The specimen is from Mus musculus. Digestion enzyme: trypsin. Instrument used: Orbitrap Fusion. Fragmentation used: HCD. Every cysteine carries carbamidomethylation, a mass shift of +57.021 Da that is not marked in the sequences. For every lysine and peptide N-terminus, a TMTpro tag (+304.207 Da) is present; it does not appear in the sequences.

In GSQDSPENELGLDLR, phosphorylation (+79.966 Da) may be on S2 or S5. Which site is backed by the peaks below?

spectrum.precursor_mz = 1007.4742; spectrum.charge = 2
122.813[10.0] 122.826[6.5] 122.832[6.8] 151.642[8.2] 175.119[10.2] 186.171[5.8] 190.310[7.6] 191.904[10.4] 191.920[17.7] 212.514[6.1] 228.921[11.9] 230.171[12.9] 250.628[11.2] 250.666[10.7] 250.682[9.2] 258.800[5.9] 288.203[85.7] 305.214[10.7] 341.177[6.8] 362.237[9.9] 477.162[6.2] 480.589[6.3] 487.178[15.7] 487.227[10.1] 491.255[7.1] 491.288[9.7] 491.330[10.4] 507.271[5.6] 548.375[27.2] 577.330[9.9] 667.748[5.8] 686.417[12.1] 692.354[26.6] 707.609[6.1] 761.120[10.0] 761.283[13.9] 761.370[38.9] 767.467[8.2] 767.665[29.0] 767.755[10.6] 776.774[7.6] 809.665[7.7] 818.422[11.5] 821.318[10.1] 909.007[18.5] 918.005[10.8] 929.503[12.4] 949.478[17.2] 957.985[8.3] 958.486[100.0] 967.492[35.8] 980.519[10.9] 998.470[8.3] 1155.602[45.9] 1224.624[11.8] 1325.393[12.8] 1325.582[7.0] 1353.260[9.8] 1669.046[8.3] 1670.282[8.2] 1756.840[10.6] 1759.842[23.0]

Localization to S5 is in line with b3 at 577.330 and b4 at 692.354; localization to S2 is not. The position is S5, as in GSQDS(ph)PENELGLDLR.

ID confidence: 99%
What each peak is: prec-H3PO4^2 at 958.486, y2 at 288.203, y10 at 1155.602, b5-H3PO4 at 761.370, b4 at 692.354, y8 at 929.503, y6 at 686.417, y11-H3PO4 at 1224.624, tag ion at 305.214, y1 at 175.119, b1 at 362.237, b3 at 577.330, prec-H2O^2 at 998.470